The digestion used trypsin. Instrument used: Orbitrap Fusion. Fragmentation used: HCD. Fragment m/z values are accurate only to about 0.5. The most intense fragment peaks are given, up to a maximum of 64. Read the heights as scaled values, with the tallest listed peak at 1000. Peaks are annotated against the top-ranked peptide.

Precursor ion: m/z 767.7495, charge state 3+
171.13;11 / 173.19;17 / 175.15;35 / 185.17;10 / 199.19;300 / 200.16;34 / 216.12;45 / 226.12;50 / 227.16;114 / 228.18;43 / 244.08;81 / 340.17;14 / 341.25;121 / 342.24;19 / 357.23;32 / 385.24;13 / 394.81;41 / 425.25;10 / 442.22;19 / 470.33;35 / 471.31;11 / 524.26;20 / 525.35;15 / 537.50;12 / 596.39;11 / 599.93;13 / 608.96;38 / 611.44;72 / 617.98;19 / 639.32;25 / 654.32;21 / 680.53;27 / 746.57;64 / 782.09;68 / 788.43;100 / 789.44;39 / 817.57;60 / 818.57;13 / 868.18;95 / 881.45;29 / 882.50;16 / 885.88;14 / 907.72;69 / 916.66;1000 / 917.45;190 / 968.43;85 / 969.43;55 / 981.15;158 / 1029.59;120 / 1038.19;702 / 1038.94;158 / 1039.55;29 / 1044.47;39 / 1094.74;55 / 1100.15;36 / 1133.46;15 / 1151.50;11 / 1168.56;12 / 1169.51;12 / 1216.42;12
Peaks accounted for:
ion	m/z
y6	788.43
y6 2+	394.81
y13 2+	746.57
y14 2+	782.09
y15 2+	817.57
y16 2+	868.18
y17 2+	916.66
y17 3+	611.44
y18 2+	981.15
y19 2+	1038.19
y20 2+	1094.74
b2	227.16
b3	341.25
b4	470.33
b9	881.45
y17-H2O 2+	907.72
b11-H2O 2+	524.26
a2	199.19
b4 M+1	471.31
y6 M+1	789.44
b9 M+1	882.50
Peptide call: IINEPTAAAIAYGLDK[Trimethyl]REGEK (80%); else something else (20%)